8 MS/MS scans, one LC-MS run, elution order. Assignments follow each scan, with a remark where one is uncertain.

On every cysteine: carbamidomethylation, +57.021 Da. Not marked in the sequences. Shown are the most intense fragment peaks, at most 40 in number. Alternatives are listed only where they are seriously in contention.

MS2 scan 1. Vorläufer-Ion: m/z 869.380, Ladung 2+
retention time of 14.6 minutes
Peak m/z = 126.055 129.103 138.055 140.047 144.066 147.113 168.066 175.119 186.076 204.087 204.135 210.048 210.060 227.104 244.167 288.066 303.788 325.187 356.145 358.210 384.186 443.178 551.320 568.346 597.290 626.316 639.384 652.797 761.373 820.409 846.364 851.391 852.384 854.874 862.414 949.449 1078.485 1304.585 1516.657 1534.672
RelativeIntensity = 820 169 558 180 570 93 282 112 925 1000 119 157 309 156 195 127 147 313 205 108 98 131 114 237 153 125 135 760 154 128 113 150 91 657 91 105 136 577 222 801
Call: ETPEESTTEESAPK + O-linked sugar of composition HexNAc1 (+203.079 Da) (site open) (confidence 0.90)
Identified fragments:
- y1-H2O, 129.103
- HexNAc fragment, 138.055
- HexNAc fragment, 144.066
- y1, 147.113
- HexNAc-2H2O, 168.066
- HexNAc-H2O, 186.076
- HexNAc, 204.087
- internal PE, 227.104
- y2, 244.167
- internal PEE, 356.145
- internal PEES, 443.178
- y12^2+, 652.797
- y7, 761.373
- y8, 862.414
- y9, 949.449
- y10, 1078.485
- y12, 1304.585
- Y0, 1534.672

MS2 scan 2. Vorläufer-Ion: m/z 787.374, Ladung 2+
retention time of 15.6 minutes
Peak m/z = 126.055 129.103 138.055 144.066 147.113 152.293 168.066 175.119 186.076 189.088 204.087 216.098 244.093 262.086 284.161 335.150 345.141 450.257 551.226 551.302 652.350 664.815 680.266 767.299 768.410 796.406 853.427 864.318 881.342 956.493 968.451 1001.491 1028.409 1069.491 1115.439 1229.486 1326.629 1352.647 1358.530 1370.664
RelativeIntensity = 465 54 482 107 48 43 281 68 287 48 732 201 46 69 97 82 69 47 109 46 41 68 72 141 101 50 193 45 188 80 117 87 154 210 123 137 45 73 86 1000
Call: TSITDGGSTTTTTK with O-linked sugar of composition HexNAc1 (+203.079 Da) (unlocalised) (confidence 0.90)
Identified fragments:
- y1-H2O, 129.103
- HexNAc fragment, 138.055
- HexNAc fragment, 144.066
- y1, 147.113
- HexNAc-2H2O, 168.066
- HexNAc-H2O, 186.076
- b2, 189.088
- HexNAc, 204.087
- b3-H2O, 284.161
- y4, 450.257
- y5, 551.302
- y6, 652.350
- y8, 796.406
- y9, 853.427
- y10, 968.451
- y11, 1069.491
- Y0, 1370.664

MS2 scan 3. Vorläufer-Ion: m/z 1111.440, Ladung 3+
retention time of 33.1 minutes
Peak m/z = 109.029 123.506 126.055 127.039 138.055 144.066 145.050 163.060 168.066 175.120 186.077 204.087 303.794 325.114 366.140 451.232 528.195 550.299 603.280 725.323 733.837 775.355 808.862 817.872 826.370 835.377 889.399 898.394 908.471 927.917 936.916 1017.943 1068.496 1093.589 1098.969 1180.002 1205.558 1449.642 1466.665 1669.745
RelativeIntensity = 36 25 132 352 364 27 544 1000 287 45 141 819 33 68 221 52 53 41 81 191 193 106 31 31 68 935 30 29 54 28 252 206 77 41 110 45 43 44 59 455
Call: FN(HexNAc2Hex9)HCGMAVVFER with an M+1 precursor (confidence 0.90)
Modified residues: an N-glycan of composition HexNAc2Hex9 on N2 | Theoretical neutral mass: 3330.2936 Da | Intensity explained: 62%
Identified fragments:
- HexNAc fragment, 138.055
- HexNAc fragment, 144.066
- HexNAc-2H2O, 168.066
- y1, 175.120
- HexNAc-H2O, 186.077
- HexNAc, 204.087
- HexHexNAc, 366.140
- y3, 451.232
- Hex2HexNAc, 528.195
- y4, 550.299
- y10^2+, 603.280
- Y0^2+, 733.837
- Y1^2+, 835.377
- y8, 908.471
- Y2^2+, 936.916
- Y3^2+, 1017.943
- y9, 1068.496
- Y4^2+, 1098.969
- Y5^2+, 1180.002
- y10, 1205.558
- Y0, 1466.665
- Y1, 1669.745

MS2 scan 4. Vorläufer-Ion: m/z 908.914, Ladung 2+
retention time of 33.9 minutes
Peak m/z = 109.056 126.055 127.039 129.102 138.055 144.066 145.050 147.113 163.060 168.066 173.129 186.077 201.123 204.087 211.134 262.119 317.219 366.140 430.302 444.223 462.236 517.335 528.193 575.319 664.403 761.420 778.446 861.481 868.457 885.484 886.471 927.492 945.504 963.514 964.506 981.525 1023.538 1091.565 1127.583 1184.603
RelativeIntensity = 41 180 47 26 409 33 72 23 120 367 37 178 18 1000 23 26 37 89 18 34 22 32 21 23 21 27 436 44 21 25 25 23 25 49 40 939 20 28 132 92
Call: N(HexNAc2Hex3Fuc1)FSILGK (confidence 0.90)
Modified residues: an N-glycan of composition HexNAc2Hex3Fuc1 on N1 | Theoretical neutral mass: 1815.8136 Da | Intensity explained: 83%
Identified fragments:
- y1-H2O, 129.102
- HexNAc fragment, 138.055
- HexNAc fragment, 144.066
- y1, 147.113
- HexNAc-2H2O, 168.066
- internal SI-CO, 173.129
- HexNAc-H2O, 186.077
- internal SI, 201.123
- HexNAc, 204.087
- b2, 262.119
- y3, 317.219
- HexHexNAc, 366.140
- y4, 430.302
- b4-H2O, 444.223
- b4, 462.236
- y5, 517.335
- Hex2HexNAc, 528.193
- b5, 575.319
- y6, 664.403
- Y0, 778.446
- Y1, 981.525
- Y1+Fuc, 1127.583
- Y2, 1184.603

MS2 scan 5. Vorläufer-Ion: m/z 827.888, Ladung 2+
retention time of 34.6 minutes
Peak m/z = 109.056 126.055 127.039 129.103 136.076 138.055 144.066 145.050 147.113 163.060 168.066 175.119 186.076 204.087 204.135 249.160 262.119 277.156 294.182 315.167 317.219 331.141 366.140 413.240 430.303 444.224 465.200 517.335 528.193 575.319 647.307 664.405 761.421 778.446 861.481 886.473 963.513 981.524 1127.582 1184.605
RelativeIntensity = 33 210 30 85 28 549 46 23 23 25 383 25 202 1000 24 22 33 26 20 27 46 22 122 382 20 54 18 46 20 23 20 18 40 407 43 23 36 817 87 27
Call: N(HexNAc2Hex2Fuc1)FSILGK (confidence 0.90)
Modified residues: an N-glycan of composition HexNAc2Hex2Fuc1 on N1 | Theoretical neutral mass: 1653.7608 Da | Intensity explained: 80%
Identified fragments:
- y1-H2O, 129.103
- HexNAc fragment, 138.055
- HexNAc fragment, 144.066
- y1, 147.113
- HexNAc-2H2O, 168.066
- HexNAc-H2O, 186.076
- HexNAc, 204.087
- y2, 204.135
- b2, 262.119
- y3, 317.219
- b3-H2O, 331.141
- HexHexNAc, 366.140
- y4, 430.303
- b4-H2O, 444.224
- y5, 517.335
- Hex2HexNAc, 528.193
- b5, 575.319
- y6, 664.405
- Y0, 778.446
- Y1, 981.524
- Y1+Fuc, 1127.582
- Y2, 1184.605

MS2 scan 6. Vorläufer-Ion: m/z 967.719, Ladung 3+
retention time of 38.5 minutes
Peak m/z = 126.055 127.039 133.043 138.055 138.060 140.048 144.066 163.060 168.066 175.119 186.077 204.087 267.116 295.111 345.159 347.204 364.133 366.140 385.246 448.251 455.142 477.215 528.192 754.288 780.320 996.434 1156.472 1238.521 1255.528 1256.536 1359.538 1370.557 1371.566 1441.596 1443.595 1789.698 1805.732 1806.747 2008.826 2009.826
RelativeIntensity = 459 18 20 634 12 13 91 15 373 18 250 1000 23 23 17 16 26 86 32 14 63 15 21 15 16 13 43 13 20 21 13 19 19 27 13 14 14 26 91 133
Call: YMCIADVCACN(HexNAc3Hex3)TTAR (confidence 0.90)
Modified residues: an N-glycan of composition HexNAc3Hex3 on N11 | Theoretical neutral mass: 2900.1331 Da | Intensity explained: 78%
Identified fragments:
- imm C(cam), 133.043
- HexNAc fragment, 138.055
- HexNAc fragment, 144.066
- HexNAc-2H2O, 168.066
- y1, 175.119
- HexNAc-H2O, 186.077
- HexNAc, 204.087
- a2, 267.116
- b2, 295.111
- internal CIA, 345.159
- y3, 347.204
- HexHexNAc, 366.140
- y4, 448.251
- b3, 455.142
- Hex2HexNAc, 528.192
- b6, 754.288
- y11, 1238.521
- Y0, 1805.732
- Y0 iso1, 1806.747
- Y1, 2008.826
- Y1 iso1, 2009.826

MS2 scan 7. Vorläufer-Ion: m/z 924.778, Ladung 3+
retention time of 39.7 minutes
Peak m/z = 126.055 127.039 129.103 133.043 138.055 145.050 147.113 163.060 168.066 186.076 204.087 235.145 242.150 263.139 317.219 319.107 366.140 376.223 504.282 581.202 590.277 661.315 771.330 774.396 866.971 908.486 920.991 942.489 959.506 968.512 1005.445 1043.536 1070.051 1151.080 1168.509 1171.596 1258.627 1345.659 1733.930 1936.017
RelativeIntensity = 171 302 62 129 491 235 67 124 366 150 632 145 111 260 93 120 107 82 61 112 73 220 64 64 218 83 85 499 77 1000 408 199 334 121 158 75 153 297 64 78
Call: no reliable match

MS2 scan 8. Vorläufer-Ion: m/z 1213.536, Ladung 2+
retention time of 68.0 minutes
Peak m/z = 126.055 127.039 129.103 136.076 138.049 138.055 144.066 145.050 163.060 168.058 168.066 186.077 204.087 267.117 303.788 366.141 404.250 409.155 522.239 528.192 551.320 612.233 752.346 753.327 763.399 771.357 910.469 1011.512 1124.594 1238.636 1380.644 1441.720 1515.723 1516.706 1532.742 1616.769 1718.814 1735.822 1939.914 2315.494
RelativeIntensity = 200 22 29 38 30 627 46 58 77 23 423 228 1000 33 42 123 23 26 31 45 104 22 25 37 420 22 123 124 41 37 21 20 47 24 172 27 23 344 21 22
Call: YMN(HexNAc2Hex3)LTFPDFGVTK with an M+1 precursor (confidence 0.90)
Modified residues: an N-glycan of composition HexNAc2Hex3 on N3 | Theoretical neutral mass: 2424.0553 Da | Intensity explained: 85%
Identified fragments:
- y1-H2O, 129.103
- imm Y, 136.076
- HexNAc fragment, 138.055
- HexNAc fragment, 144.066
- HexNAc-2H2O, 168.066
- HexNAc-H2O, 186.077
- HexNAc, 204.087
- a2, 267.117
- HexHexNAc, 366.141
- y4, 404.250
- b3, 409.155
- b4, 522.239
- Hex2HexNAc, 528.192
- y5, 551.320
- b6-H2O, 752.346
- b6-NH3, 753.327
- y7, 763.399
- y8, 910.469
- y9, 1011.512
- y10, 1124.594
- y11, 1238.636
- Y0, 1532.742
- Y1, 1735.822

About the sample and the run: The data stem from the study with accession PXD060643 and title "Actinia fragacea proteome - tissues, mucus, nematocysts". Biological source: Actinia fragacea. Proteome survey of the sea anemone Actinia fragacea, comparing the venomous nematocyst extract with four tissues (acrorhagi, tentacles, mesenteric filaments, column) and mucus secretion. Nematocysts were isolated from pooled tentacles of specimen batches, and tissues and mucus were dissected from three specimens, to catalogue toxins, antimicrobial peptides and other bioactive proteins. Sample conditions: extract: SDT buffer protein extract, trypsin digest. For digestion, trypsin was used. Tandem mass spectra were obtained on Q Exactive HF by means of HCD fragmentation.